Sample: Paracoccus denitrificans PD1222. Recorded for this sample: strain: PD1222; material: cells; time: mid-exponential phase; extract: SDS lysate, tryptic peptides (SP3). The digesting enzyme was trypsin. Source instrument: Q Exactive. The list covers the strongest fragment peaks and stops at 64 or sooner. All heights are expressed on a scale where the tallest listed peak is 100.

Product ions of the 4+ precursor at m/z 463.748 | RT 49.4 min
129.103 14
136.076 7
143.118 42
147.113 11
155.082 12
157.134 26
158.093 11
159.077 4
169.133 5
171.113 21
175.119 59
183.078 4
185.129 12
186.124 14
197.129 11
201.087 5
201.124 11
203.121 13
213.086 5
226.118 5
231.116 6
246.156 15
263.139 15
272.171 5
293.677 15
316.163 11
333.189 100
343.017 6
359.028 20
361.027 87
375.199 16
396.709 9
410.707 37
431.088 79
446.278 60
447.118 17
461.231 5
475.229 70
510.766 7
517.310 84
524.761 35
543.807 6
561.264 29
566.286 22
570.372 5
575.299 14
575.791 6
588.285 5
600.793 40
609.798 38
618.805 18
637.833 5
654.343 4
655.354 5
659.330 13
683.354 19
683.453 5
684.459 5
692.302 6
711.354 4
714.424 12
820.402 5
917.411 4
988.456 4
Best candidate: GRPDGSLHEVTSVALSAR, 99%
Molecular formula: C77H130N26O27
Share of listed intensity explained: 52%
Backbone bonds with an ion: 10 of 17
Source protein: Acetyl-CoA acetyltransferase (Pden_2870, A1B610)
Species: Paracoccus denitrificans
Neutral mass: 1850.963 Da
Order taken from the database: G1-L7, T11-S12
Fragment assignments: 333.189 y3 | 517.310 y5 | 475.229 b9²⁺ | 446.278 y4 | 175.119 y1 | 609.798 b12-H2O²⁺ | 410.707 b8²⁺ | 524.761 b10²⁺ | 157.134 internal AL-CO | 566.286 b11-H2O²⁺ | 683.354 b7 | 618.805 b12²⁺ | 246.156 y2 | 659.330 b13-H2O²⁺ | 185.129 internal AL | 158.093 y1-NH3 | 201.124 internal SL | 316.163 y3-NH3 | 213.086 internal PD | 655.354 a7 | 820.402 b8 | 159.077 internal SA
Probable co-eluting peptide: AVMVAGPAMDAAER, charge 3, m/z 463.56; its peaks: 171.113 b2 | 375.199 y3 | 561.264 y5 | 692.302 y6 | 917.411 y9 | 988.456 y10